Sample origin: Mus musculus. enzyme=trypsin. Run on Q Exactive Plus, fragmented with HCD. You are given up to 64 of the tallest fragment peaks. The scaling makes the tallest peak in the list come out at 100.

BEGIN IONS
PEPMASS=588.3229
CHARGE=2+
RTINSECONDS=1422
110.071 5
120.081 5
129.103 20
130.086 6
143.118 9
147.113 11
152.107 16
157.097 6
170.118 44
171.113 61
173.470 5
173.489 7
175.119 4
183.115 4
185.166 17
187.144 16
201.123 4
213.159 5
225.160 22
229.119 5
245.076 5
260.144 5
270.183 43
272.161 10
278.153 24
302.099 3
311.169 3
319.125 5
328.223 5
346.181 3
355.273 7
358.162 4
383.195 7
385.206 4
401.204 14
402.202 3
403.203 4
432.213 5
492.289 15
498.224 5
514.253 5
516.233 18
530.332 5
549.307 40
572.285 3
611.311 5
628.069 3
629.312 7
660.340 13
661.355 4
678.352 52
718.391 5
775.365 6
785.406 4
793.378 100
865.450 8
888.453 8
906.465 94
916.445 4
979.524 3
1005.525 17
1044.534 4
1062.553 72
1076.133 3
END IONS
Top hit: IGVLDEGK[+86.0368]MK
Estimated probability: 0.90
Modifications: hydroxyisobutyrylation on K8; Chemical formula: C51H90N12O17S; Explained intensity: 76%; Bonds covered: 9 of 9; Taxon: Mus musculus
Fragment ions: [(129.10, "y1-H2O+"), (130.09, "y1-NH3+"), (143.12, "a2+"), (147.11, "y1+"), (157.10, "internal-GV"), (171.11, "b2+"), (185.17, "internal-VL-CO"), (201.12, "internal-LD-CO"), (213.16, "internal-VL"), (229.12, "internal-LD"), (245.08, "internal-DE"), (260.14, "y2-H2O+"), (270.18, "b3+"), (272.16, "internal-GK[+86.0368]"), (278.15, "y2+"), (302.10, "internal-DEG"), (346.18, "internal-K[+86.0368]M"), (358.16, "internal-LDE"), (383.20, "internal-EGK[+86.0368]-H2O"), (401.20, "internal-EGK[+86.0368]"), (403.20, "internal-GK[+86.0368]M"), (492.29, "y3+"), (516.23, "internal-DEGK[+86.0368]"), (549.31, "y4+"), (660.34, "y5-H2O+"), (678.35, "y5+"), (775.37, "y6-H2O+"), (793.38, "y6+"), (888.45, "y7-H2O+"), (906.47, "y7+"), (1005.53, "y8+"), (1044.53, "y9-H2O+"), (1062.55, "y9+")]